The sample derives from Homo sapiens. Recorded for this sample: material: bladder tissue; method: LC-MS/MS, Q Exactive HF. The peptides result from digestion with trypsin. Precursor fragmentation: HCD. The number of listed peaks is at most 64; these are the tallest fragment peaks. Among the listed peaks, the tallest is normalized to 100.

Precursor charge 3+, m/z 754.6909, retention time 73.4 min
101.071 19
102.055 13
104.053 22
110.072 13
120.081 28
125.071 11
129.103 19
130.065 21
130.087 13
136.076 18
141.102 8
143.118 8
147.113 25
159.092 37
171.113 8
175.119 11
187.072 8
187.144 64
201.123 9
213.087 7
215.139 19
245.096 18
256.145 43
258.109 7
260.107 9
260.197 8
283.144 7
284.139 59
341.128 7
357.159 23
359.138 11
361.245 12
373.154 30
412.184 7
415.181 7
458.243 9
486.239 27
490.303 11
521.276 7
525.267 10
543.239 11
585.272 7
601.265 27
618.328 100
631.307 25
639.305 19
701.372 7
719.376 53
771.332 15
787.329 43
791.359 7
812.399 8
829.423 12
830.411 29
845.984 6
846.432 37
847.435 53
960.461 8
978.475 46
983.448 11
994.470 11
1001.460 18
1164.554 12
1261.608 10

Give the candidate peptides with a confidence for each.
1) TLPM(+15.99)QIDGEPWMQTPC(+57.02)TIK 0.99

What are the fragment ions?
* 147.113 = y1 +K
* 260.197 = y2 +I
* 361.245 = y3 +T
* 521.276 = y4 +C(+57.02)
* 618.328 = y5 +P
* 719.376 = y6 +T
* 847.435 = y7 +Q
* 978.475 = y8 +M
* 1164.554 = y9 +W
* 1261.608 = y10 +P
* 631.307 = y10++
* 215.139 = b2 +TL
* 1001.460 = b9
* 129.103 = y1-H2O
* 130.087 = y1-NH3
* 701.372 = y6-H2O
* 829.423 = y7-H2O
* 830.411 = y7-NH3
* 960.461 = y8-H2O
* 983.448 = b9-H2O
* 187.144 = a2
* 187.072 = internal GE
* 245.096 = internal PM(+15.99)
* 256.145 = internal PW-CO
* 260.107 = internal MQ
* 284.139 = internal PW
* 341.128 = internal TPC(+57.02)-H2O
* 359.138 = internal TPC(+57.02)
* 373.154 = internal PM(+15.99)Q
* 415.181 = internal PWM
* 486.239 = internal LPM(+15.99)Q
* 543.239 = internal PWMQ
* 601.265 = internal PM(+15.99)QID
* 101.071 = Imm-Q
* 102.055 = Imm-E
* 104.053 = Imm-M
* 159.092 = Imm-W

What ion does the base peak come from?
m/z 618.328 is labelled y5, which refers to the last 5 residues (PCTIK), charge 1+.

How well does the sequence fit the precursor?
The calculated m/z is 754.6916, so the error is -1.0 ppm.

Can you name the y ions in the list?
y1, y2, y3, y4, y5, y6, y7, y8, y9 and y10.

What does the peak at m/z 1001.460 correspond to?
Peak at m/z 1001.460, assigned b9: the first 9 residues (TLPMQIDGE), charge 1+.